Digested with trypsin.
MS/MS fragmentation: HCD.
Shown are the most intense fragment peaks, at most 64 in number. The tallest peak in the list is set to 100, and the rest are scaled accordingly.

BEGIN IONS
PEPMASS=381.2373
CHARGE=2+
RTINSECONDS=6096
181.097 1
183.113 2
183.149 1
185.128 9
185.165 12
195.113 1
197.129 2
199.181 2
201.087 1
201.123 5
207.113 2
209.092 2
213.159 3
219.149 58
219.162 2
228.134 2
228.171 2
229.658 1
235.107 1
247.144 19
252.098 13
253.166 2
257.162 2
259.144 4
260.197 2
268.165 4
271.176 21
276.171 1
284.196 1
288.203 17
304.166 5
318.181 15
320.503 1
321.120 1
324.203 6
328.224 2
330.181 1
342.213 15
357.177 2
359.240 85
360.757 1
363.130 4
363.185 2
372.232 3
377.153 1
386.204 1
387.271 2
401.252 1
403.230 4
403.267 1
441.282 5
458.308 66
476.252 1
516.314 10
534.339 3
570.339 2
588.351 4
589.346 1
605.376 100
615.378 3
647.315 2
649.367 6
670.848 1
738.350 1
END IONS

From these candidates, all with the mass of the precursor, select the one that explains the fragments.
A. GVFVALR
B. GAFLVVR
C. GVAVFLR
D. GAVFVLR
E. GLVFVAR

Answer: A, GVFVALR. Match counts for b and y ions: 7 for A, 0 for B, 4 for C, 4 for D and 1 for E.

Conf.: almost certain, 99%
Matched peaks: 288.203 (y2), 359.240 (y3), 458.308 (y4), 229.658 (y4++), 605.376 (y5), 304.166 (b3), 403.230 (b4), 271.176 (y2-NH3), 342.213 (y3-NH3), 441.282 (y4-NH3), 588.351 (y5-NH3), 276.171 (a3), 372.232 (parent-H2O++), 185.128 (AL internal), 219.149 (VF-CO internal), 247.144 (VF internal), 284.196 (VAL internal), 318.181 (FVA internal)